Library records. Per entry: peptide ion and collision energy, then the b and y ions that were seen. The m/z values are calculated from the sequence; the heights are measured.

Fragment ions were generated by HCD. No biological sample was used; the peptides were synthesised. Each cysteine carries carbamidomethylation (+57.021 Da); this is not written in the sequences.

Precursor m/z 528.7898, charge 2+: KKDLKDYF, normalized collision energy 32
166.086	100	y_1
257.197	30	b_2
329.150	53	y_2
364.719	12	b_6++
372.224	25	b_3
444.177	8	y_3
446.250	90	b_7++
464.742	18	y_7++
485.308	45	b_4
572.271	43	y_4
613.403	43	b_5
685.356	28	y_5
728.430	40	b_6
800.383	68	y_6
891.493	35	b_7
928.477	97	y_7

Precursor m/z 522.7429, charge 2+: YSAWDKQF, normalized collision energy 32
166.086	60	y_1
251.103	100	b_2
294.145	36	y_2
322.140	10	b_3
362.177	10	y_5++
422.240	64	y_3
440.203	5	b_7++
508.219	12	b_4
537.267	83	y_4
623.246	12	b_5
723.346	83	y_5
751.341	5	b_6
794.383	86	y_6
879.400	26	b_7
881.415	79	y_7

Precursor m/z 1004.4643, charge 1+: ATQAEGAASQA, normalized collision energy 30
218.114	29	y_2
301.151	84	b_3
305.146	34	y_3
372.188	95	b_4
501.230	50	b_5
504.241	27	y_6
558.252	39	b_6
629.289	100	b_7
633.284	14	y_7
700.326	65	b_8
704.321	13	y_8
787.358	22	b_9

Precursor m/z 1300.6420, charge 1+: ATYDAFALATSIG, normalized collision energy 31
173.092	20	b_2
451.182	64	b_4
522.219	58	b_5
669.288	73	b_6
740.325	100	b_7
853.409	62	b_8
924.446	49	b_9

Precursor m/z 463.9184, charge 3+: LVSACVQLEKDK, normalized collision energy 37
147.113	36	y_1
213.160	54	b_2
262.140	88	y_2
300.192	5	b_3
371.229	9	b_4
380.714	1	y_6++
390.235	100	y_3
430.248	3	y_7++
510.263	37	y_8++
519.277	73	y_4
531.260	3	b_5
545.782	15	y_9++
589.298	15	y_10++
632.361	89	y_5
758.387	1	b_7
760.420	70	y_6
859.488	71	y_7
1019.519	39	y_8
1090.556	8	y_9
1177.588	5	y_10

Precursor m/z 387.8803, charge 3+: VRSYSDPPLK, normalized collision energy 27
147.113	10	y_1
227.655	38	y_4++
253.640	1	b_4++
256.177	6	b_2
260.197	7	y_2
297.156	5	b_5++
343.209	7	b_3
354.669	4	b_6++
357.250	39	y_3
454.302	100	y_4
506.272	26	b_4
531.783	2	y_9++
569.329	5	y_5
593.304	16	b_5
656.361	5	y_6
708.331	47	b_6

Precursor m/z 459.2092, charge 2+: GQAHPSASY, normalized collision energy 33
182.081	100	y_1
186.087	11	b_2
257.124	3	b_3
269.113	34	y_2
325.156	5	b_7++
331.151	1	y_6++
340.150	1	y_3
394.183	49	b_4
491.236	2	b_5
524.235	16	y_5
578.268	8	b_6
649.305	26	b_7
661.294	2	y_6
732.331	5	y_7
736.337	26	b_8

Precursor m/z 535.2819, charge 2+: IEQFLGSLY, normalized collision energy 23
182.081	100	y_1
243.134	7	b_2
295.165	23	y_2
371.193	10	b_3
382.197	6	y_3
439.219	21	y_4
518.261	13	b_4
552.303	7	y_5
631.345	21	b_5
688.366	9	b_6
775.398	25	b_7
827.430	4	y_7
888.483	21	b_8

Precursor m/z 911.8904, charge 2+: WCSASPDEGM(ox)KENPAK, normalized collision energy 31
147.113	4	y_1
315.203	50	y_3
347.117	58	b_2
429.246	22	y_4
434.149	20	b_3
505.186	7	b_4
558.288	4	y_5
592.218	16	b_5
616.285	18	y_11++
659.801	14	y_12++
695.319	4	y_13++
738.835	41	y_14++
804.298	5	b_7
818.851	41	y_15++
838.838	5	b_15++
890.440	25	y_8
1019.483	21	y_9
1134.510	4	y_10
1231.562	100	y_11
1318.594	47	y_12
1389.631	12	y_13
1476.663	42	y_14
1508.578	10	b_13

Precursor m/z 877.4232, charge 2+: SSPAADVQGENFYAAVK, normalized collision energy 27
147.113	10	y_1
246.181	11	y_2
317.218	12	y_3
343.161	14	b_4
388.255	10	y_4
414.198	10	b_5
529.225	9	b_6
551.319	11	y_5
628.294	14	b_7
698.387	5	y_6
790.391	100	y_15++
812.430	6	y_7
941.473	5	y_8
998.494	48	y_9
1126.553	52	y_10
1203.528	3	b_12
1225.621	21	y_11
1340.648	35	y_12
1411.685	20	y_13
1482.722	9	y_14